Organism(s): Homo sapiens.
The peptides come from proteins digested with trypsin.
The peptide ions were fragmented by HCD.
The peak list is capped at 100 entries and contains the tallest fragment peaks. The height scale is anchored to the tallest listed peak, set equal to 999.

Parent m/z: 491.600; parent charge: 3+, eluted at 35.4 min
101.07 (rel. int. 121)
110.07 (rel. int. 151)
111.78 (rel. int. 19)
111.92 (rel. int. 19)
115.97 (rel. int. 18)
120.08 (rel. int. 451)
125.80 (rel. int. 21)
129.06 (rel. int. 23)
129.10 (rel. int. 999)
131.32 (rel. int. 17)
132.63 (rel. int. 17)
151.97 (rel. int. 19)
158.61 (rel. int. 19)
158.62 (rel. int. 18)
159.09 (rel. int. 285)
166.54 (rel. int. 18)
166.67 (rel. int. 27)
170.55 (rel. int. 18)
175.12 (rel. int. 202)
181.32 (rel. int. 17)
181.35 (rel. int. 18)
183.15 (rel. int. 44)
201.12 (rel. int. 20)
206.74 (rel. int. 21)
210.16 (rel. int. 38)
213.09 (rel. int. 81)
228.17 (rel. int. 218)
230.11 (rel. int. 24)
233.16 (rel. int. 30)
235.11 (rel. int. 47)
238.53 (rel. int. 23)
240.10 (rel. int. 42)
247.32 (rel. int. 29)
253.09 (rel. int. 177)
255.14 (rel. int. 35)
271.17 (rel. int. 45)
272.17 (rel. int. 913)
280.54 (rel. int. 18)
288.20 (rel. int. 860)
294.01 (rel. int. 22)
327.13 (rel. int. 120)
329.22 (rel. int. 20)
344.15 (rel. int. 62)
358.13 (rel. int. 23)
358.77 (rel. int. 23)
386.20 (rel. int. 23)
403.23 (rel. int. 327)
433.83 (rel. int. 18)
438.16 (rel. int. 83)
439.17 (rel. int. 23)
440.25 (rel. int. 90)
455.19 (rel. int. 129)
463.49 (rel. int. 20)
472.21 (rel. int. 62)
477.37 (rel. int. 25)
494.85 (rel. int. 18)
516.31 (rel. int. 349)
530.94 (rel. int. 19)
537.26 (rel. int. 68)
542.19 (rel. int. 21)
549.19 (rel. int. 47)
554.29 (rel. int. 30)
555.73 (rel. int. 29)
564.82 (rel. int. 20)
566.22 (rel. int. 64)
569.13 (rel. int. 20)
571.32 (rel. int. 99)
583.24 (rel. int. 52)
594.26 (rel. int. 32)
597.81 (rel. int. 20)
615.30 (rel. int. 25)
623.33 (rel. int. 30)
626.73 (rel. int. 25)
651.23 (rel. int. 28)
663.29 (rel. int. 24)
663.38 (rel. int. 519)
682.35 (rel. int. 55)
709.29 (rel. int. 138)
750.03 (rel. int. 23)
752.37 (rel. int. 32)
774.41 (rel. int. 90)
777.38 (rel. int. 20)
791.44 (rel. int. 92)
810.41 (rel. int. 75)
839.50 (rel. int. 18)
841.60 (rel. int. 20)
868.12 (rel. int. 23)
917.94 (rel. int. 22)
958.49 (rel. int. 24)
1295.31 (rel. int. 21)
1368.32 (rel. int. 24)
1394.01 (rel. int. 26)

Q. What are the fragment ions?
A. Imm-Q = 101.07, Imm-F = 120.08, y1 = 175.12, b2-H2O = 210.16, int(PD) = 213.09, b2 = 228.17, y2-NH3 = 271.17, y2 = 288.20, int(PDN) = 327.13, y3-NH3 = 386.20, y3 = 403.23, b4 = 440.25, int(PDNQ) = 455.19, y4 = 516.31, b5-NH3 = 537.26, b5 = 554.29, int(PDNQQ) = 583.24, y5 = 663.38, b6 = 682.35, y6-NH3 = 774.41, y6 = 791.44, b7 = 810.41

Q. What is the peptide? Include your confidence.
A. KVPDNQQFLDLR [99%]

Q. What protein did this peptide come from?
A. GTP-binding protein 2 (GTPBP2, Q9BX10), residues 163 to 174.

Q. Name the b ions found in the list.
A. b2, b4, b5, b6 and b7.

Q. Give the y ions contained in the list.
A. y1, y2, y3, y4, y5 and y6.